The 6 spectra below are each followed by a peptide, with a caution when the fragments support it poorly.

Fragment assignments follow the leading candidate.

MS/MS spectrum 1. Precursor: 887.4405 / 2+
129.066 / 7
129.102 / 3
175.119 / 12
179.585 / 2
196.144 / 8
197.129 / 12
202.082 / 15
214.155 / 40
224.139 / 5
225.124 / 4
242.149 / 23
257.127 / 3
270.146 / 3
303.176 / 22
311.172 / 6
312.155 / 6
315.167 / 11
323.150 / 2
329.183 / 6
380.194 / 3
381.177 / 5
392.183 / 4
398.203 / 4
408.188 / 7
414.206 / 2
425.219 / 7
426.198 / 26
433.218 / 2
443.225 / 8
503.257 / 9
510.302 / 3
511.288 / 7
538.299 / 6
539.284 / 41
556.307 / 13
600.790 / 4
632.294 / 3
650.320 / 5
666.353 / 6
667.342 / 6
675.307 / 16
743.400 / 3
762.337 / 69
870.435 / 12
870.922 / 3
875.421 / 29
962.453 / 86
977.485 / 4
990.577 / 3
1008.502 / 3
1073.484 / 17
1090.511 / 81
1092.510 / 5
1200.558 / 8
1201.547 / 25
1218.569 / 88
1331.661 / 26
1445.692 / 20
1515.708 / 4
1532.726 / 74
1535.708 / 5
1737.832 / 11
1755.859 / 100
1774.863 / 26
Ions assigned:
mz,ion
175.119,y1
202.082,internal SN
214.155,a2
224.139,b2-H2O
225.124,b2-NH3
242.149,b2
303.176,y2
311.172,b3-H2O
312.155,b3-NH3
315.167,internal ISN
329.183,b3
414.206,y3-H2O
425.219,b4-H2O
426.198,b4-NH3
443.225,b4
503.257,y4
538.299,b5-H2O
539.284,b5-NH3
556.307,b5
600.790,y10-H2O++
666.353,b6-H2O
667.342,b6-NH3
675.307,y5
762.337,y6
875.421,y7
962.453,y8
1073.484,y9-NH3
1090.511,y9
1200.558,y10-H2O
1201.547,y10-NH3
1218.569,y10
1331.661,y11
1445.692,y12
1515.708,y13-NH3
1532.726,y13
Proposed sequence: QISNLQQSISD[+57.0215]AEQR
ID confidence: 0.90
Formula: C71H120N24O29; Monoisotopic mass: 1772.8653 Da

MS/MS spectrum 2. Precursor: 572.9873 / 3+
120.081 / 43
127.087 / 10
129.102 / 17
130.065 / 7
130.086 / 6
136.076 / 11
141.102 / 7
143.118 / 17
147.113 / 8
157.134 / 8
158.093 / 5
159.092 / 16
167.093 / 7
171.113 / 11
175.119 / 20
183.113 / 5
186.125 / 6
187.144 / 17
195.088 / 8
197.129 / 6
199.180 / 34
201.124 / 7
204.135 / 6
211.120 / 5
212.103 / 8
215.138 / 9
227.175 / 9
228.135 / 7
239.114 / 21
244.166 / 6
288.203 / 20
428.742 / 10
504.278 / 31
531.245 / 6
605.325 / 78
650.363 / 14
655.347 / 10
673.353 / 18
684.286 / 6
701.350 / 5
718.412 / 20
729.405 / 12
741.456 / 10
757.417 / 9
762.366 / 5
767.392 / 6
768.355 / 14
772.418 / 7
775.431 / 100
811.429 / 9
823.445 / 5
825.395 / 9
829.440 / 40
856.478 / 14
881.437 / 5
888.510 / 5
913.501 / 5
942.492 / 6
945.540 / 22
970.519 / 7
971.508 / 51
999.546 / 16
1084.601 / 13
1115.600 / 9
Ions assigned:
mz,ion
143.118,internal GL-CO
158.093,y1-NH3
171.113,internal GL
175.119,y1
187.144,internal IT-CO
197.129,internal IT-H2O
215.138,internal IT
228.135,internal GLG
288.203,y2
504.278,y4
605.325,y5
655.347,b6-H2O
673.353,b6
718.412,y6
757.417,y7-H2O
772.418,b7
775.431,y7
811.429,b8-H2O
829.440,b8
888.510,y8
945.540,y9
999.546,b10
Proposed sequence: KITAD[+57.0215]SVGLGLTSELR
ID confidence: 0.55
Also possible: [+57.0215]-KITADSVGLGLTSELR (0.10); something else (0.35)
The doubt is over which residue is modified.

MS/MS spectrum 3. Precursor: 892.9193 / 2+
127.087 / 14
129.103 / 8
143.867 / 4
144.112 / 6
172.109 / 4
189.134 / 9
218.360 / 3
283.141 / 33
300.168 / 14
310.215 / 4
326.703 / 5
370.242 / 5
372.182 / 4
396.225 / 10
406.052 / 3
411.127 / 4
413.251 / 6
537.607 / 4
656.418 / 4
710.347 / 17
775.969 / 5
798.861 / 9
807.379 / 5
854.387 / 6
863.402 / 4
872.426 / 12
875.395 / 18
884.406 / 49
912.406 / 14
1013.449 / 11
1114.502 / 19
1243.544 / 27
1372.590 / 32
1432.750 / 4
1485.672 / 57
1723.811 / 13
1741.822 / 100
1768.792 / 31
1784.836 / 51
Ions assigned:
mz,ion
129.103,y1-H2O
144.112,a1
283.141,b2-NH3
300.168,b2
396.225,b3-NH3
413.251,b3
710.347,y5
798.861,y13-NH3++
884.406,precursor-NH3++
912.406,y7
1013.449,y8
1114.502,y9
1243.544,y10
1372.590,y11
1485.672,y12
1784.836,precursor
Proposed sequence: K[+43.0058]QIEETTSDYDREK
ID confidence: 0.80
Also possible: [+43.0058]-KQIEETTSDYDREK (0.10)
The doubt is over which residue is modified.

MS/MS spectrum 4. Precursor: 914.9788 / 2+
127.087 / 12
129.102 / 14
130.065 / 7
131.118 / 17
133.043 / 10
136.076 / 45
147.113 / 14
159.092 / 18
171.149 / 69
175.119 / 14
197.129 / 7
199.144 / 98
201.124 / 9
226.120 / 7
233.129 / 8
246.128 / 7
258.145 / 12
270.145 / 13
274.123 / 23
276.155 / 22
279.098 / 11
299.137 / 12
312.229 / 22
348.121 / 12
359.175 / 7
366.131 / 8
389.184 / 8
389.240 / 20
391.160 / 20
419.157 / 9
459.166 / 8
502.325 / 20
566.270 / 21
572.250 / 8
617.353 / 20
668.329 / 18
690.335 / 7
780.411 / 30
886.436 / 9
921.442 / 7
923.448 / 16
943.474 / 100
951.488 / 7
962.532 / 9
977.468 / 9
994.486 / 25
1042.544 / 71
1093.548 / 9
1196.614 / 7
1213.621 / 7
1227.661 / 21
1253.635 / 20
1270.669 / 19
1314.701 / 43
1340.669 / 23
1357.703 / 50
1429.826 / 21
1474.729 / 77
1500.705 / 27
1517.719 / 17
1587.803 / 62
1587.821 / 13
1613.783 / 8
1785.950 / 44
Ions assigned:
mz,ion
129.102,y1-H2O
133.043,imm. C(cam)
136.076,imm. Y
147.113,y1
171.149,a2
199.144,b2
246.128,internal LC[+57.0215]-CO
258.145,y2-H2O
274.123,internal LC[+57.0215]
276.155,y2
279.098,internal YD
312.229,b3
389.240,y3
502.325,y4
617.353,y5
780.411,y6
943.474,y7
1042.544,y8
1196.614,y9-NH3
1253.635,y10-NH3
1270.669,y10
1340.669,y11-NH3
1357.703,y11
1500.705,y12-NH3
1517.719,y12
1613.783,y13-NH3
Proposed sequence: VVLC[+57.0215]SGK[+43.0058]VYYDLLEK
ID confidence: 0.90
Formula: C83H133N19O25S; Monoisotopic mass: 1827.9441 Da

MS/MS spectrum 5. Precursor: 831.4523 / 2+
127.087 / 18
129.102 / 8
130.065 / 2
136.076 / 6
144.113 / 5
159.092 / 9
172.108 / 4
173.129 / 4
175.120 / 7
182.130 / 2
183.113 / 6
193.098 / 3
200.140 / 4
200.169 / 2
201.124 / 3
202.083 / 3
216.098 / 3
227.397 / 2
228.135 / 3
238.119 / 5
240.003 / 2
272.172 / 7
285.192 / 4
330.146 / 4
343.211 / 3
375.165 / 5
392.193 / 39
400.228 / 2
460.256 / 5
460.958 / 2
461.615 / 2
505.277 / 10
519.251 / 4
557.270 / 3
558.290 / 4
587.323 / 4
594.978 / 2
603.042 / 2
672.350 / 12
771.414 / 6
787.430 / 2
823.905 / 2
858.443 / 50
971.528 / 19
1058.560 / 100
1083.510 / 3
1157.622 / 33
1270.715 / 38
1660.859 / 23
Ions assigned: no ion series assigned
Proposed sequence: not identified

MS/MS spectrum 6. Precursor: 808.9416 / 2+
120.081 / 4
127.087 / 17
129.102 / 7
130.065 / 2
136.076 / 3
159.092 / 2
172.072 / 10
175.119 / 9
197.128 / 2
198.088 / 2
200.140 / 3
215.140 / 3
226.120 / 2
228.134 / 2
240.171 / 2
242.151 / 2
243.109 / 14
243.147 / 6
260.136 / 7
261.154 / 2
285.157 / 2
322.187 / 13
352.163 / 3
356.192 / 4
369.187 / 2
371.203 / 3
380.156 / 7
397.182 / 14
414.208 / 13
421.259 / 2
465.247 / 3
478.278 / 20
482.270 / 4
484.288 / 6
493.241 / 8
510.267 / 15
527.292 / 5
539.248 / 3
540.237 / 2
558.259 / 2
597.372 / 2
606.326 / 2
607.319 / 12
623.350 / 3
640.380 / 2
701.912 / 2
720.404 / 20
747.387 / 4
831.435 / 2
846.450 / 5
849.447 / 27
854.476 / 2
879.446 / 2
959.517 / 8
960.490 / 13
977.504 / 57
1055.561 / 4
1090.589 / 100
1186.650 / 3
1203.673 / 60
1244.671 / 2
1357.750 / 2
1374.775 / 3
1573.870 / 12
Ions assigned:
mz,ion
120.081,imm. F
172.072,b2
175.119,y1
242.151,internal IQ
243.109,b3
243.147,internal AK[+43.0058]
322.187,y2
397.182,b4-NH3
414.208,b4
421.259,y3
478.278,y4
510.267,b5-NH3
527.292,b5
607.319,y5
623.350,b6-NH3
640.380,b6
720.404,y6
831.435,y7-H2O
849.447,y7
977.504,y8
1090.589,y9
1186.650,y10-NH3
1203.673,y10
1357.750,y11-NH3
1374.775,y11
Proposed sequence: GNAK[+43.0058]IIQELEGVFR
ID confidence: 0.90
Formula: C71H117N21O22; Monoisotopic mass: 1615.8682 Da

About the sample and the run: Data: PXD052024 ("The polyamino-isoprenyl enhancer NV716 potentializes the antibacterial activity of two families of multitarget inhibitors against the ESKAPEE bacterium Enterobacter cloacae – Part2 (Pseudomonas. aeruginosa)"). The sample comes from Pseudomonas aeruginosa BWHPSA046. Enzyme used for proteolysis: trypsin. Spectra from Q Exactive Plus. Charge deconvolution was applied to those fragments whose charge was readable.